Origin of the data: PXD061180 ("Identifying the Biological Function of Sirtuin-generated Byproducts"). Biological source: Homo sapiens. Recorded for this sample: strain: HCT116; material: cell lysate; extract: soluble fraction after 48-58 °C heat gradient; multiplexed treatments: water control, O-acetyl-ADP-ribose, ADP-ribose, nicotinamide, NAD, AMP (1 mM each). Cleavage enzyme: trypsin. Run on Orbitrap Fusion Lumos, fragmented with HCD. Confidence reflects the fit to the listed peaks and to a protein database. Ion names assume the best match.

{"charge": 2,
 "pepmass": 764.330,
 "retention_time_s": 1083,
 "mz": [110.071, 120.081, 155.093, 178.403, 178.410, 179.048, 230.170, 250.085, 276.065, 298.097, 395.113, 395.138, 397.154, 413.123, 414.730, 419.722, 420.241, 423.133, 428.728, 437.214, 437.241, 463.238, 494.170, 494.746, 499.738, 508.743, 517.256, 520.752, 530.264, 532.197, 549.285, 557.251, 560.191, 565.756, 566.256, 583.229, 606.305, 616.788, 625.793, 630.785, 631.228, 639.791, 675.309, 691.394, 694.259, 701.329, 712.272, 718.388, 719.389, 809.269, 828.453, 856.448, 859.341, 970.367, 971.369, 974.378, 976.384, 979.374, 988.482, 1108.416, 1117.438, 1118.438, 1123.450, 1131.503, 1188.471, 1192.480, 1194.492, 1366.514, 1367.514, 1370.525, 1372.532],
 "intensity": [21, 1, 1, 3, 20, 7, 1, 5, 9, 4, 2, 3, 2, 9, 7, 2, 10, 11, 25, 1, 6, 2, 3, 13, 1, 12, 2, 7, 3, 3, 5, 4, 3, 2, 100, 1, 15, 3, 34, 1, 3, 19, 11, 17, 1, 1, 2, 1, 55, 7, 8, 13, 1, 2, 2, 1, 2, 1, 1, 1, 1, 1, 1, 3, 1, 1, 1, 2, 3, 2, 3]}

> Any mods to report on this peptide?
The answer is yes: a TMTpro tag on the N-terminus, carbamidomethylation on C6 and carbamidomethylation on C10.

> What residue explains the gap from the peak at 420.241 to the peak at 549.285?
The gap amounts to 129.044; the matching residue is glutamate (E) at residue mass 129.043.

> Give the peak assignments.
110.071 Imm-H, 120.081 Imm-F, 179.048 y1, 250.085 y2, 276.065 internal-C[Carbamidomethyl]D, 298.097 internal-HC[Carbamidomethyl], 397.154 y3, 413.123 internal-HC[Carbamidomethyl]D, 419.722 b5-H2O²⁺, 420.241 b1, 423.133 internal-C[Carbamidomethyl]DF, 428.728 b5²⁺, 437.214 internal-EGLH, 494.170 y4-H2O, 499.738 b6-H2O²⁺, 508.743 b6²⁺, 549.285 b2, 557.251 b7-H2O²⁺, 560.191 internal-HC[Carbamidomethyl]DF, 566.256 b7²⁺, 606.305 b3, 630.785 b8-H2O²⁺, 639.791 b8²⁺, 675.309 b9²⁺, 691.394 a4, 719.389 b4, 809.269 y6, 828.453 a5, 856.448 b5, 979.374 y8, 1108.416 y9, 1131.503 b7

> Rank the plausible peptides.
[TMTpro]-DEGLHC[Carbamidomethyl]DFAC[Carbamidomethyl]
Conf.: 0.99

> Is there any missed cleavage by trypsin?
No missed sites.

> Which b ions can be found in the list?
b1, b2, b3, b4, b5, b6, b7, b8 and b9.